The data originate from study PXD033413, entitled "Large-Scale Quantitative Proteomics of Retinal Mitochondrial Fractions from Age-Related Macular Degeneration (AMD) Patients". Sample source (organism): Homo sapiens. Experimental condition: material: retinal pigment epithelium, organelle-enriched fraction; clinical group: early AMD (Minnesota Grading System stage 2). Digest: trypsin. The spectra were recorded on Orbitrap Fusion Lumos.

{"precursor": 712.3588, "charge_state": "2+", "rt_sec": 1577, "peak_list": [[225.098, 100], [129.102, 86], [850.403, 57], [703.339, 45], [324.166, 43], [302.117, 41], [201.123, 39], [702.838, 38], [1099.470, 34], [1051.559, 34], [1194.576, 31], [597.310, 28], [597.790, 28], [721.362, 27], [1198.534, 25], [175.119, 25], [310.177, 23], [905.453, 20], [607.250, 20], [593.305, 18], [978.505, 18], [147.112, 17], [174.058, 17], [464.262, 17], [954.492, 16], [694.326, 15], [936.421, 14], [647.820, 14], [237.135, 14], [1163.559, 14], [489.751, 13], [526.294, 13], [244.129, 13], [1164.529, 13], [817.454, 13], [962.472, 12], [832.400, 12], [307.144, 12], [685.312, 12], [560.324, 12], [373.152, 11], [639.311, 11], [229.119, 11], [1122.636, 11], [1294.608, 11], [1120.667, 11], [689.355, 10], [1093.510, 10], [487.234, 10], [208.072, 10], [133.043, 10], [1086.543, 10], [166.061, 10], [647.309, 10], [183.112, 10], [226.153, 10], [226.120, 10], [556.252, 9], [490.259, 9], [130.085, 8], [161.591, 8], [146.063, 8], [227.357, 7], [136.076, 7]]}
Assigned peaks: 129.102 is y1-H2O | 302.117 is b2 | 1051.559 is y8 | 310.177 is y2 | 147.112 is y1 | 174.058 is b1 | 526.294 is y8++ | 817.454 is y6 | 560.324 is y4 | 373.152 is b3 | 639.311 is b10++ | 689.355 is y5 | 130.085 is y1-NH3 | 146.063 is a1 | 136.076 is Imm-Y
Peptide: (ac)-MQAPHKEHLYK, confident
Monoisotopic mass: 1422.7078 Da | Matched intensity: 24% | Source protein: Ras-related protein Rab-38 (RAB38, P57729) | Protein positions: 1-11 | Measured neutral mass: 1422.703 Da | Order not shown by the fragments: P4-H5, H8-L9